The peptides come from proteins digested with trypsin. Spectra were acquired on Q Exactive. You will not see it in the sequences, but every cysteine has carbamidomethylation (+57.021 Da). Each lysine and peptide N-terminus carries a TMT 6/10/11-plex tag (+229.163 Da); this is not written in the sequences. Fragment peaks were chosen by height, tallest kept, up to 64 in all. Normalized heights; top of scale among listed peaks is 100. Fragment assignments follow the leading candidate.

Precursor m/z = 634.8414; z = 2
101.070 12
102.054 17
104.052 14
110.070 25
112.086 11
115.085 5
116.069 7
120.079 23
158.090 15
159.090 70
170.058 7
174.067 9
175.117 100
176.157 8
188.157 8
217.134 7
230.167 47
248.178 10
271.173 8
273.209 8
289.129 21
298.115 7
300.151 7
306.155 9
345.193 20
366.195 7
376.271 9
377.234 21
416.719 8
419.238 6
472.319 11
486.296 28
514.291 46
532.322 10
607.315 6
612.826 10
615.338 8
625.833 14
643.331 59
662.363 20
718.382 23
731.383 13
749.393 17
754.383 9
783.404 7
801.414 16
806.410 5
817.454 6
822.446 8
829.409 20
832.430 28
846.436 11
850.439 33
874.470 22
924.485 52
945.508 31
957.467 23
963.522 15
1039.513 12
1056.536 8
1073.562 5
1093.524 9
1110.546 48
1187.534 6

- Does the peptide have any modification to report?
  No, none to report.

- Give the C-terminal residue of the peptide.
  It is arginine (R).

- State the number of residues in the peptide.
  Number of residues: 9.

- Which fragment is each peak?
  175.12: y1 | 924.49: y8 | 230.17: whole tag | 850.44: b6 | 945.51: b7-H2O | 832.43: b6-H2O | 120.08: imm. F | 289.13: y2-NH3 | 345.19: b1 | 662.36: b4 | 749.39: b5 | 158.09: y1-NH3 | 963.52: b7 | 625.83: parent-H2O(2+) | 104.05: imm. M | 731.38: b5-H2O | 112.09: imm. R-NH3 | 754.38: y6 | 306.16: y2 | 822.45: a6 | 419.24: y3 | 607.32: y5

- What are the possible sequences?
  DGLFSTIMR
Assignment confidence: 99%

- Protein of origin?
  AAA+ ATPase domain-containing protein (NEMVEDRAFT_v1g159788, A7RKK0), residues 2184 to 2192.

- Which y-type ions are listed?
  y1, y2, y3, y5, y6 and y8.